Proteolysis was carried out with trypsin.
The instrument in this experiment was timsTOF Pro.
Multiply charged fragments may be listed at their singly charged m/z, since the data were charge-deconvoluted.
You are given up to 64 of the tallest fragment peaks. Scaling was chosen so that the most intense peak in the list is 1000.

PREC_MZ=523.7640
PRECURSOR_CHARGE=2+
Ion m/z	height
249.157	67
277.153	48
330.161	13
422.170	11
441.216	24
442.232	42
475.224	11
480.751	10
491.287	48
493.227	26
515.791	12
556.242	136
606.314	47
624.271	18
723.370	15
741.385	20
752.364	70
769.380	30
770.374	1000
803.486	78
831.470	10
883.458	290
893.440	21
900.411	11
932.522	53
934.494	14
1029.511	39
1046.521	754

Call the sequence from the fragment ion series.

A neutral mass of 1045.513 Da follows from the precursor at m/z 523.7640 with charge 2+.

Take water plus a proton (19.018) as the start and read the y series from the C-terminus:
y? 441.216: +422.198 = residues left unassigned
y? 556.242: +115.026 = D
y? 770.374: +214.132 = tentatively L/I + T, order unknown
y? 883.458: +113.084 = L/I
From the final y ion to the full peptide (MH+): 163.06 = Y

Take a proton (1.007) as the start and read the b series from the N-terminus:
b2 277.153: +276.146 = tentatively L/I + Y, order unknown
b? 491.287: +214.134 = tentatively L/I + T, order unknown
b? 606.314: +115.027 = D
b? 769.380: +163.066 = Y
b? 900.411: +131.031 = M
How far from the last b ion to MH+ minus water? 128.10 = K

That gives YL<gap 214.134>DYMK; these steps do not settle the rest. L = Leu or Ile.

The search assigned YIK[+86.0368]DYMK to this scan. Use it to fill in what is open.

214.134 Da is K[+86.0368], whose residues add up to 214.132.
Total: 1045.515 Da calculated, 1045.513 Da from the precursor.

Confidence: 90%
Peak annotations: 441.216 is y3 | 556.242 is y4 | 770.374 is y5 | 883.458 is y6 | 442.232 is y6++ | 277.153 is b2 | 491.287 is b3 | 606.314 is b4 | 769.380 is b5 | 900.411 is b6 | 249.157 is a2 | 741.385 is a5 | 1046.521 is prec | 493.227 is internal K[+86.0368]DY | 624.271 is internal K[+86.0368]DYM